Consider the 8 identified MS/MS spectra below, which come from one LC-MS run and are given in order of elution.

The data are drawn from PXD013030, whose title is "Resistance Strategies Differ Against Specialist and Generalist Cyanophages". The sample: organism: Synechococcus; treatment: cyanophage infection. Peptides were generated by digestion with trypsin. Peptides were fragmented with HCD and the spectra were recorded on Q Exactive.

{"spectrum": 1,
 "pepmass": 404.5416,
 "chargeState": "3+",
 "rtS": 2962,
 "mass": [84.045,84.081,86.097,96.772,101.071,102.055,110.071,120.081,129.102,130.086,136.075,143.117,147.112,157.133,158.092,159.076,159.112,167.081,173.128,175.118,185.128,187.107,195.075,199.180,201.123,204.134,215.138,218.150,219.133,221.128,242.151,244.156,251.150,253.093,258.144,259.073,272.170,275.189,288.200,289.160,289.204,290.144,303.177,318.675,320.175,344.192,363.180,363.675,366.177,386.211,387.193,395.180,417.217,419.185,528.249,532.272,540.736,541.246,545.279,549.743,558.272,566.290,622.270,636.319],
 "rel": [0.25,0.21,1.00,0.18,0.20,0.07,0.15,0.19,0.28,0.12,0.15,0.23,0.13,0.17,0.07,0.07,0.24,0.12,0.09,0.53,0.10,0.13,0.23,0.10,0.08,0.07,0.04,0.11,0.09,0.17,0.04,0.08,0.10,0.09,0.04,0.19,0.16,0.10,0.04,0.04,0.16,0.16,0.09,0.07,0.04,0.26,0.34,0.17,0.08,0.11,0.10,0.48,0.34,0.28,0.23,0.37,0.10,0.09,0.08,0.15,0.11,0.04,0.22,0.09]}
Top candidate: LLHDSTQNQR
Chance of being right: 99%
Mods: none
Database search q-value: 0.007
Order not shown by the fragments: L1-S5
Assigned peaks:
L/I immonium: 86.097
y1: 175.118
y3: 417.217
Q-NH3 immonium: 84.045
y4-NH3: 528.249
Q immonium: 101.071
H immonium: 110.071
a2: 199.180
y2: 303.177
y9-NH3²⁺: 541.246
y4: 545.279
internal LHD: 366.177
y1-NH3: 158.092
b5: 566.290

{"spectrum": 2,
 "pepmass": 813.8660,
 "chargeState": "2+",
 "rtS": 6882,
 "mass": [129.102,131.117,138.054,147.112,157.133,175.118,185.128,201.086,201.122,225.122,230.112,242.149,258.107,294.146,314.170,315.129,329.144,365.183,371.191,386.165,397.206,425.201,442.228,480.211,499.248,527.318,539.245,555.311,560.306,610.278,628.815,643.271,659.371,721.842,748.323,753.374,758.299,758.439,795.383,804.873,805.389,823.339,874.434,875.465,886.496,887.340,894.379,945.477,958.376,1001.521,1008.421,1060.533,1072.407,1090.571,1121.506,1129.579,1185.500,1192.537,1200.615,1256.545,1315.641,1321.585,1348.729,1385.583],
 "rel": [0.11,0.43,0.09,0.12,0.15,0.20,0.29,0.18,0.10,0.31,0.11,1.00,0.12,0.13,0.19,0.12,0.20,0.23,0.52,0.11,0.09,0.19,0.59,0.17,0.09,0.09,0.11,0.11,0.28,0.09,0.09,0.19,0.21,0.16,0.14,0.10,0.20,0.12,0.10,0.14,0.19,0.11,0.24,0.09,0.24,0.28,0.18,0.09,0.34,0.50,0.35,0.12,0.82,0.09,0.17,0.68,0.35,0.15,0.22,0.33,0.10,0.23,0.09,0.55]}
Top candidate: LQEAINAEDYDAM[Oxidation]K
Chance of being right: 99%
Mods: oxidation on M13
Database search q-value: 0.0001
Order not shown by the fragments: L1-Q2
Assigned peaks:
b2: 242.149
b4: 442.228
y12: 1385.583
b3: 371.191
y10: 1185.500
y9-CH4SO: 1008.421
y8: 958.376
y11: 1256.545
b2-NH3: 225.122
internal AI: 185.128
y7: 887.340
y3: 365.183
y12-CH4SO: 1321.585
internal QEA: 329.144
y6: 758.299
b4-NH3: 425.201
y5: 643.271
internal EAI: 314.170
y8-CH4SO: 894.379
internal EA: 201.086
y10-CH4SO: 1121.506
y4: 480.211
internal AI-CO: 157.133
y11-CH4SO: 1192.537
y13-H2O²⁺: 748.323
y2: 294.146
internal QE: 258.107
internal NAE: 315.129
y1: 147.112
y7-CH4SO: 823.339
internal QE-CO: 230.112
y1-H2O: 129.102
b5: 555.311
a5: 527.318

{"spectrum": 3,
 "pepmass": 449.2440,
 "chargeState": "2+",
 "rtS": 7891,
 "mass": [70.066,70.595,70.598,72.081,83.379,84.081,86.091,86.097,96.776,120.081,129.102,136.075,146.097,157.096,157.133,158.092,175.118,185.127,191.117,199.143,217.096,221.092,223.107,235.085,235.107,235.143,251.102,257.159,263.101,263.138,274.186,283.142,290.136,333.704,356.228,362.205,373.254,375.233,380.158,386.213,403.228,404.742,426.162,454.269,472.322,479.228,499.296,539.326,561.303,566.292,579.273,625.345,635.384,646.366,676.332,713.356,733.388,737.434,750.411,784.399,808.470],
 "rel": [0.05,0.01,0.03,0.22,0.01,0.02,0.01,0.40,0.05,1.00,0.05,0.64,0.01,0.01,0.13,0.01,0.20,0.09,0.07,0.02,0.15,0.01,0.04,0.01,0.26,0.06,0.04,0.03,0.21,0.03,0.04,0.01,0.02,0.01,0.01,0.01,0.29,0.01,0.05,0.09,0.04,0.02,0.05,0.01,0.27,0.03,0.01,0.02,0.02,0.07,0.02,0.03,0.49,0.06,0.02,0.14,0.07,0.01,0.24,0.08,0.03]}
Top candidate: FDYVVVR
Chance of being right: 99%
Mods: none
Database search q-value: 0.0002
Order not shown by the fragments: none
Assigned peaks:
F immonium: 120.081
Y immonium: 136.075
y5: 635.384
y3: 373.254
y4: 472.322
a2: 235.107
y6: 750.411
V immonium: 72.081
b2: 263.101
y1: 175.118
y6-NH3: 733.388
internal YV-CO: 235.143
b3: 426.162
y2: 274.186
y2-NH3: 257.159
internal YV: 263.138
internal VV: 199.143
internal YVV: 362.205
y3-NH3: 356.228
y1-NH3: 158.092

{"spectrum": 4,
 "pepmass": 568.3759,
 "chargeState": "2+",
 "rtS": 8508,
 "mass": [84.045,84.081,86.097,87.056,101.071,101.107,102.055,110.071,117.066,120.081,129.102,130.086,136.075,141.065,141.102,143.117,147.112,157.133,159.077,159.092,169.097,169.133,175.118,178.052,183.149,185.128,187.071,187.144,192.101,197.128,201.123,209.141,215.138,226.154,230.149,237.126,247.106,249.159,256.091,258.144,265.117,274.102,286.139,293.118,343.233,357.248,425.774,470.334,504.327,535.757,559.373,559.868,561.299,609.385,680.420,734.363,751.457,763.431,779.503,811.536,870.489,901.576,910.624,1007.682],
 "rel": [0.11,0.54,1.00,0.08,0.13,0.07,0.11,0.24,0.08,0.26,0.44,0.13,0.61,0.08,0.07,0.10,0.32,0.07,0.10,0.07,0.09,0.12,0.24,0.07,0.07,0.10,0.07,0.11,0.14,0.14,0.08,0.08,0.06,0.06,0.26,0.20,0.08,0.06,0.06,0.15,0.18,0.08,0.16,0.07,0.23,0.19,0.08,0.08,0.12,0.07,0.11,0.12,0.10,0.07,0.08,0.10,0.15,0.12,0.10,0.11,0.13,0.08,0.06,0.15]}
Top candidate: KPVLVEIPLK
Chance of being right: 99%
Mods: none
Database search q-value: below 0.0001
Order not shown by the fragments: L4-E6, P8-L9
Assigned peaks:
L/I immonium: 86.097
K-NH3 immonium: 84.081
y1-H2O: 129.102
y1: 147.112
y3: 357.248
y1-NH3: 130.086
precursor-NH3²⁺: 559.868
y9²⁺: 504.327
E-H2O immonium: 84.045
y7: 811.536
precursor-H2O²⁺: 559.373
E immonium: 102.055
b7: 779.503
y4: 470.334
a1: 101.107
b2: 226.154

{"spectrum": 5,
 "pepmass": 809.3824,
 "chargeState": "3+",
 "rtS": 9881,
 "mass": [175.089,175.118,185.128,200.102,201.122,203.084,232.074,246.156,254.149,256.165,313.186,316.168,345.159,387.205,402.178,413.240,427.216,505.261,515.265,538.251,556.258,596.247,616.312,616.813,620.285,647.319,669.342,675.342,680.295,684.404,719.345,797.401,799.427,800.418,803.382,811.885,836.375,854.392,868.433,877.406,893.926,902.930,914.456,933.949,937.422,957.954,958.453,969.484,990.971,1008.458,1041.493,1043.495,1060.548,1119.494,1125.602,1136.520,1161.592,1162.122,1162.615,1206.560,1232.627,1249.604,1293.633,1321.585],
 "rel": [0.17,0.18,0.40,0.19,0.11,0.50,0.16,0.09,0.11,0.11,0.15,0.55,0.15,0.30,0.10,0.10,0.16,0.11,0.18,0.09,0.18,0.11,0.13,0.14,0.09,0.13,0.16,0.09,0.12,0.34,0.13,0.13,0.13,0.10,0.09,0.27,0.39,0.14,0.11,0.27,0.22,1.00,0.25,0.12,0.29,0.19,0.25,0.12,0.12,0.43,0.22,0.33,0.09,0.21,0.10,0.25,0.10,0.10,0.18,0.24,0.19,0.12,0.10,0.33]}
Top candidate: C[Carbamidomethyl]ALTNLMGQGSPC[Carbamidomethyl]PDHGSALALR
Chance of being right: 90%
Mods: carbamidomethylation on C1 and carbamidomethylation on C13
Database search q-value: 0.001
Order not shown by the fragments: C1-A2, G8-Q9, G10-S11, P12-L22
Assigned peaks:
y17²⁺: 877.406
y16²⁺: 811.885
y20²⁺: 1041.493
y1: 175.118
b2: 232.074
b3: 345.159
y14²⁺: 719.345
y12²⁺: 647.319
y18²⁺: 933.949
y19²⁺: 990.971
y12: 1293.633
precursor-H2O³⁺: 803.382

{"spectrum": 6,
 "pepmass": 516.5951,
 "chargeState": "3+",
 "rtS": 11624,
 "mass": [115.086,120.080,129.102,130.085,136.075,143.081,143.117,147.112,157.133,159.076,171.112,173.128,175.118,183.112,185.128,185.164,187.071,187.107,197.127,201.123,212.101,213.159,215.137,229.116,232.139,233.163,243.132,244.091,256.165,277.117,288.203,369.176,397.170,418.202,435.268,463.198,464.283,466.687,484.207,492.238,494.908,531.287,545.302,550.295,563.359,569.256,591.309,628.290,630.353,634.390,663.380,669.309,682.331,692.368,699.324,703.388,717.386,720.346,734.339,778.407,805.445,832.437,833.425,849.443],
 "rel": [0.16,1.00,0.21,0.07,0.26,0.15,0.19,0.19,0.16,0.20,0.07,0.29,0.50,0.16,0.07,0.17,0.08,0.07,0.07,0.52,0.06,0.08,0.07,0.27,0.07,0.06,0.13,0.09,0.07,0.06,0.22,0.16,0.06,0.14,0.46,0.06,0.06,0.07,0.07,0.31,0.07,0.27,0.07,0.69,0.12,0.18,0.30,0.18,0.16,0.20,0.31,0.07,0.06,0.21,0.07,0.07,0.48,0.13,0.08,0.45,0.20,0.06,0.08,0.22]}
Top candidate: AALEQDAADLDFLR
Chance of being right: 99%
Mods: none
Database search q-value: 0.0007
Order not shown by the fragments: E4-D6
Assigned peaks:
F immonium: 120.080
y4: 550.295
y1: 175.118
y3: 435.268
y6: 778.407
y5: 663.380
y7: 849.443
y2: 288.203
b6: 628.290
a2: 115.086
b2: 143.081
b7: 699.324
b3: 256.165

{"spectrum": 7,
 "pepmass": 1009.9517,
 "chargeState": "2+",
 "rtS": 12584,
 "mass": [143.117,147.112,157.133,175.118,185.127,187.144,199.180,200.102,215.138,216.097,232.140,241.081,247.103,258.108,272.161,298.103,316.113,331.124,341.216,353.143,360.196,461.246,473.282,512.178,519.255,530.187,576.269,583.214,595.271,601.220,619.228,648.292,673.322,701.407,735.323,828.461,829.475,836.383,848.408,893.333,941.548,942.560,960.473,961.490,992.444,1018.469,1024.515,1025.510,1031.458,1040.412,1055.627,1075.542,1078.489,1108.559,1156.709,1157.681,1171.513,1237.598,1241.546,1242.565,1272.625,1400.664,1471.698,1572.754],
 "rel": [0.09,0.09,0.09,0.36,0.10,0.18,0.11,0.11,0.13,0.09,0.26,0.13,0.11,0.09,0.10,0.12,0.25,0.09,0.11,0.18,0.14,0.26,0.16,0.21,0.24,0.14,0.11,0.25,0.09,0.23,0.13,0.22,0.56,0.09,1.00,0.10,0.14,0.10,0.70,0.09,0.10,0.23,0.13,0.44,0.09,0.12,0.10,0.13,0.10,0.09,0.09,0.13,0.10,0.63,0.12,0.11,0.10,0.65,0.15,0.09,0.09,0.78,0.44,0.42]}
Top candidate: EEGMTAYEFLLSESQER
Chance of being right: 99%
Mods: none
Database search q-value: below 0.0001
Order not shown by the fragments: E1-G3, S14-E16
Assigned peaks:
y6: 735.323
y11: 1400.664
y7: 848.408
y10: 1237.598
y9: 1108.559
y12: 1471.698
y8: 961.490
y13: 1572.754
y1: 175.118
b3: 316.113
y4: 519.255
y5: 648.292
b5-H2O: 530.187
b2-H2O: 241.081
b3-H2O: 298.103
internal SQ: 216.097
internal QE: 258.108
b8-H2O: 893.333

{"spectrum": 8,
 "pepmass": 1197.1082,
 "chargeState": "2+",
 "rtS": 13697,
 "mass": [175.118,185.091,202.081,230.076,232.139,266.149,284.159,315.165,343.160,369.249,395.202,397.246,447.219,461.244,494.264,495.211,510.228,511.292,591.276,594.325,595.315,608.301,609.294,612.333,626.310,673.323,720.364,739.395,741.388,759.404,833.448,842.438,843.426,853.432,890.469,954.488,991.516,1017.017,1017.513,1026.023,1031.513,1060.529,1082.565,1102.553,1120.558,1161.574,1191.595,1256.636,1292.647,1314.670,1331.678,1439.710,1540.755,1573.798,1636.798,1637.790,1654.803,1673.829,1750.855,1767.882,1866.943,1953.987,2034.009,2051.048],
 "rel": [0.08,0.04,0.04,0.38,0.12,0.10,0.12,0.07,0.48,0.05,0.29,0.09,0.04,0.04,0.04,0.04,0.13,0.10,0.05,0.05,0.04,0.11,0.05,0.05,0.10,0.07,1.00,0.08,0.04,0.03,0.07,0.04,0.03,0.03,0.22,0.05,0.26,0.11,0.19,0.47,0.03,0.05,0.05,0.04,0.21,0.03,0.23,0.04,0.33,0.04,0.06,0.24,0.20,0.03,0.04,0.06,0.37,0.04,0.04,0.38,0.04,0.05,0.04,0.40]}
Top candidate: NDIPSVLNTFTAETGLPIDYGR
Chance of being right: 90%
Mods: none
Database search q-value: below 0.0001
Order not shown by the fragments: N1-D2, P17-I18
Assigned peaks:
y6: 720.364
b3: 343.160
y19²⁺: 1026.023
y19: 2051.048
y16: 1767.882
b2: 230.076
y15: 1654.803
y12: 1292.647
y3: 395.202
y9: 991.516
y13: 1439.710
y11: 1191.595
y8: 890.469
y10: 1120.558
y14: 1540.755
y19-NH3²⁺: 1017.513
y4: 510.228
internal PSV: 284.159
y2: 232.139
b6-H2O: 608.301
y19-H2O²⁺: 1017.017
b6: 626.310
internal PSV-H2O: 266.149
b7: 739.395
y1: 175.118
y7: 833.448
a3: 315.165
y15-H2O+i: 1637.790
internal PSVLNT: 612.333
y18: 1953.987
b9: 954.488
y20²⁺: 1082.565
y16-NH3: 1750.855
y19-NH3: 2034.009
b16: 1673.829
y17: 1866.943
a2: 202.081
y15-H2O: 1636.798
internal PS: 185.091
y10-H2O: 1102.553
b8: 853.432